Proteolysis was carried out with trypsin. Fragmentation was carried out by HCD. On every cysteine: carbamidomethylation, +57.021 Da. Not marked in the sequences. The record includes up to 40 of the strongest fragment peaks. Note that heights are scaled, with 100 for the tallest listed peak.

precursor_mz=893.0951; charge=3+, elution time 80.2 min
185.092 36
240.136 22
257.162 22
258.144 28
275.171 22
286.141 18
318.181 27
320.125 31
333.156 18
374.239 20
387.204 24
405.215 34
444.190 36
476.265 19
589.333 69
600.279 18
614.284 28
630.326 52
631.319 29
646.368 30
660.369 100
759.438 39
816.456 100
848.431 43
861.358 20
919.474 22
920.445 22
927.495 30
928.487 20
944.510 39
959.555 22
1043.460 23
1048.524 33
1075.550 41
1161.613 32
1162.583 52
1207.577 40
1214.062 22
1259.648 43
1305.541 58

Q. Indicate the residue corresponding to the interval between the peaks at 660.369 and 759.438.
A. They sit 99.069 apart, and that matches valine (V) (residue mass 99.068).

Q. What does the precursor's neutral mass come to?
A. The value is 2676.263 Da, the product of (m/z − 1.00728) and 3.

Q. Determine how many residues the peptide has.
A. A total of 24 residues.

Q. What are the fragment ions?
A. {"y2 +QK": 275.171, "y3 +V": 374.239, "y5 +SQ": 589.333, "y6 +A": 660.369, "y7 +V": 759.438, "y8 +G": 816.456, "y9 +Q": 944.510, "y10 +M": 1075.550, "y11 +S": 1162.583, "y12 +P": 1259.648, "y12(2+)": 630.326, "b3 +LGF": 318.181, "b9": 1043.460, "b11 +FD": 1305.541, "y2-H2O": 257.162, "y2-NH3": 258.144, "y9-NH3": 927.495, "PS internal": 185.092, "PSMQ internal": 444.190, "PSMQGV internal": 600.279}

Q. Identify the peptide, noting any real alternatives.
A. {"LGFYSSWDSFDLPSMQGVASQVQK": 0.98}

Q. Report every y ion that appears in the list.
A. y2, y3, y5, y6, y7, y8, y9, y10, y11 and y12.

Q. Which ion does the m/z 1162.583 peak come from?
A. Ion y11 is the peak at m/z 1162.583: the last 11 residues (SMQGVASQVQK), charge 1+.

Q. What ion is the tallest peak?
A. m/z 816.456 = y8; the last 8 residues (GVASQVQK), charge 1+.